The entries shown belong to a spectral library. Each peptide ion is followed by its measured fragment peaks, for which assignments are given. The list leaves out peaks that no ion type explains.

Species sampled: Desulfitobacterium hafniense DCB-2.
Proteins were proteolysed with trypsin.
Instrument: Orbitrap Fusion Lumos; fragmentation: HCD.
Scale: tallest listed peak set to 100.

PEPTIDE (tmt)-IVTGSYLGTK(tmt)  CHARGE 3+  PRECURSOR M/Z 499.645
136.076 : 93.21 immonium Y
230.171 : 59.13 intact tag
258.673 : 14.67 y3-H2O²⁺
315.261 : 10.69 a1
343.257 : 29.03 b1
376.278 : 65.92 y1
442.326 : 30.18 b2
459.316 : 4.36 y2-H2O
477.327 : 21.20 y2
516.338 : 45.17 y3-H2O
534.348 : 100.00 y3
543.374 : 15.52 b3
600.396 : 35.08 b4
629.423 : 11.09 y4-H2O
647.433 : 14.65 y4
659.433 : 26.37 a5
669.418 : 44.24 b5-H2O
687.428 : 89.26 b5
822.497 : 23.99 a6
832.482 : 15.33 b6-H2O
850.492 : 26.71 b6
Est. probability: 0.99

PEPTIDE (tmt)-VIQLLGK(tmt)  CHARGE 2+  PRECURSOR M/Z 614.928
214.156 : 1.73 int. IQ-CO
230.171 : 100.00 intact tag
242.151 : 11.52 int. IQ
301.246 : 41.94 a1
329.241 : 64.41 b1
355.236 : 6.32 int. IQL
376.278 : 13.85 y1
414.331 : 7.49 a2
433.300 : 41.36 y2
442.326 : 34.12 b2
542.390 : 8.80 a3
546.385 : 34.54 y3
570.385 : 51.75 b3
605.922 : 1.50 parent-H2O²⁺
606.413 : 3.93 parent-NH3²⁺
655.475 : 8.98 a4
659.470 : 28.56 y4
683.470 : 32.28 b4
768.558 : 3.01 a5
770.502 : 13.31 y5-NH3
787.529 : 26.99 y5
796.554 : 19.55 b5
853.576 : 5.24 b6
900.613 : 37.38 y6
Est. probability: 0.99

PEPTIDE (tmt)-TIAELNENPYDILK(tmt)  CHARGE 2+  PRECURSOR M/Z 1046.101
136.077 : 14.95 immonium Y
230.172 : 100.00 intact tag
244.095 : 5.30 int. NE
303.225 : 13.23 a1
331.221 : 38.40 b1
376.153 : 27.88 int. PYD
376.280 : 52.25 y1
416.311 : 10.15 a2
444.306 : 23.71 b2
489.365 : 24.12 y2
490.196 : 5.88 int. NPYD
515.344 : 34.91 b3
602.450 : 23.32 y3
616.392 : 16.31 a4
644.388 : 64.01 b4
757.472 : 25.34 b5
871.515 : 22.42 b6
977.595 : 29.08 y6
1000.561 : 21.07 b7
1114.604 : 22.67 b8
Est. probability: 0.99

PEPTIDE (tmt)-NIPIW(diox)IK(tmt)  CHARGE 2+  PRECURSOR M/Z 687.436
183.150 : 6.83 int. IP-CO
211.145 : 3.81 int. IP
230.171 : 67.33 intact tag
316.220 : 17.91 a1
344.215 : 100.00 b1
376.278 : 29.08 y1
429.216 : 17.48 int. PIW(diox)
429.305 : 40.50 a2
457.300 : 41.75 b2
459.289 : 3.11 y5²⁺
489.363 : 13.70 y2
542.300 : 4.64 int. IPIW(diox)
554.353 : 3.19 b3
639.443 : 2.70 a4
667.438 : 6.14 b4
678.922 : 4.75 parent-NH3²⁺
690.406 : 25.93 y3-NH3
707.433 : 19.98 y3
820.518 : 8.54 y4
857.511 : 2.68 a5
885.508 : 9.75 b5
917.570 : 79.39 y5
998.593 : 3.36 b6
1030.655 : 8.89 y6
Est. probability: 0.90